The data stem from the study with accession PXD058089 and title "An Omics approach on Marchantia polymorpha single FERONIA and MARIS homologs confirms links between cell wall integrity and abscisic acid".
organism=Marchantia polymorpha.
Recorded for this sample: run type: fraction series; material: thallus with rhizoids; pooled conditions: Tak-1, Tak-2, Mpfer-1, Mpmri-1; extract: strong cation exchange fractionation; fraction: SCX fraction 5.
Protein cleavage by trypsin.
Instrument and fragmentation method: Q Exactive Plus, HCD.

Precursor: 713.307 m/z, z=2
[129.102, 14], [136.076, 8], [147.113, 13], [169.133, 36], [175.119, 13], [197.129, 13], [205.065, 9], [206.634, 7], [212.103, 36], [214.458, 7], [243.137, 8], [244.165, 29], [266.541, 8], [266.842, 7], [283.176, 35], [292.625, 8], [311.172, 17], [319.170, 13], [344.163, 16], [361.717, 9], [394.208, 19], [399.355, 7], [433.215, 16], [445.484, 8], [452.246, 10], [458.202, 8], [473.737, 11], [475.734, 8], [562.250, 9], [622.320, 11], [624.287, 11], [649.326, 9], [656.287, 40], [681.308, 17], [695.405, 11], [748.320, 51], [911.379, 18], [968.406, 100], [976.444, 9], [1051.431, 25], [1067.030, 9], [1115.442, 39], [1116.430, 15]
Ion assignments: [(175.119, "y1+ +R"), (319.170, "y3+ +GS"), (433.215, "y4+ +N"), (562.250, "y5+ +E"), (748.320, "y7+ +GE"), (911.379, "y8+ +Y"), (968.406, "y9+ +G"), (1115.442, "y10+ +M(+15.99)"), (656.287, "y12++ +PV"), (212.103, "b3+ +GGP"), (311.172, "b4+ +V"), (458.202, "b5+ +M(+15.99)"), (624.287, "y12-CH4SO++"), (394.208, "b5-CH4SO+"), (283.176, "a4+"), (681.308, "precursor-CH4SO++"), (169.133, "internal PV-CO"), (197.129, "internal PV"), (205.065, "internal M(+15.99)G"), (344.163, "internal PVM(+15.99)"), (136.076, "imm Y")]
Ranked matches:
1. GGPVM(+15.99)GYGEENGSR	near certain
PTMs: oxidation on M5
Theoretical neutral mass: 1424.5990 Da
Intensity explained: 69%
Cleavages seen: 10 of 13
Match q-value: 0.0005
Observed mass: 1424.599 Da
Order not fixed by the main ion series: G8-E9, G12-S13